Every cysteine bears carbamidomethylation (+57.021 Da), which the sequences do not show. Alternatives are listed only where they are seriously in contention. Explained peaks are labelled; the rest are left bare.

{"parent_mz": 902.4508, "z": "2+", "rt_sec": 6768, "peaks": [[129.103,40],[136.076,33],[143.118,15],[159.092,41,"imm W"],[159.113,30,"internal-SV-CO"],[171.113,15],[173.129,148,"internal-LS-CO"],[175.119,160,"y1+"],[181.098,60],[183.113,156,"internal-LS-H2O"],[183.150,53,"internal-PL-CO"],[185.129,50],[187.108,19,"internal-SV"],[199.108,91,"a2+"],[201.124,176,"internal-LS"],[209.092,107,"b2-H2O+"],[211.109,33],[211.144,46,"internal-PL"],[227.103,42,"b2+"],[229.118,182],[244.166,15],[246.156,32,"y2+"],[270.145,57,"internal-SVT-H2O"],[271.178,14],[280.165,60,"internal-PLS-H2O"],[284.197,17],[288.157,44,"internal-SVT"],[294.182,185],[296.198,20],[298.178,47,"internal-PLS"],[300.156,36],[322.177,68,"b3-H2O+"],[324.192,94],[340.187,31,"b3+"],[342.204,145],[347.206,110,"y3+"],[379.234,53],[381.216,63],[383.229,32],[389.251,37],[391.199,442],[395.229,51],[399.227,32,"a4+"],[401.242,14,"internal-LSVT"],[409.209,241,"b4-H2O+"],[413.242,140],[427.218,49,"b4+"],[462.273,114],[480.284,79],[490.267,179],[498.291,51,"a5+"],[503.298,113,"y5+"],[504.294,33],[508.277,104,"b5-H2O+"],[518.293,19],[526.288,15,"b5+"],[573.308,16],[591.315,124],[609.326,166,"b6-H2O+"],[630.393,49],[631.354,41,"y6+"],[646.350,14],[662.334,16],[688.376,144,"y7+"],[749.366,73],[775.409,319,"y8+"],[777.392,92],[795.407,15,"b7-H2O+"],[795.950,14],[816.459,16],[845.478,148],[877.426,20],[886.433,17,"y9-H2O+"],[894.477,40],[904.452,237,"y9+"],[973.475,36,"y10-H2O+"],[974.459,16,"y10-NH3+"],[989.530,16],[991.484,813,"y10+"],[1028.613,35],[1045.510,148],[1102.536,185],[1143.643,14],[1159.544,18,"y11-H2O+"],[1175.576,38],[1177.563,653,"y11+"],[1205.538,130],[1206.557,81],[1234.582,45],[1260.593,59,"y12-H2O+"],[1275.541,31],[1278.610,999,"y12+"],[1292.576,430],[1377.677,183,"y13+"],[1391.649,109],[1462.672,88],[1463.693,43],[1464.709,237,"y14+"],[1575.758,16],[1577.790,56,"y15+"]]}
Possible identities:
1. EPLSVTWSESGQGVTAR, 99%
Modified residues: none
Molecular formula: C77H122N22O28
Monoisotopic mass: 1802.8799 Da
Precursor error: +4.0 ppm
Intensity explained: 59%
Cleavages seen: 14 of 16
Source protein: Immunoglobulin heavy constant alpha 1 (IGHA1, P01876)
Position in protein: 35-51
Taxon: Homo sapiens
Measured neutral mass: 1802.887 Da
Order not fixed by the main ion series: E1-P2, G13-V14

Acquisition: The sample was obtained from Homo sapiens. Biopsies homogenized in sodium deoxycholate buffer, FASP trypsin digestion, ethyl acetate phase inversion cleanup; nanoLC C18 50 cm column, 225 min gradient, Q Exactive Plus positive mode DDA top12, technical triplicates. Conditions of this sample: material: colon mucosa biopsy (sigmoid); clinical group: healthy control; method: nanoLC C18, Q Exactive Plus, positive DDA, label-free. These are HCD spectra.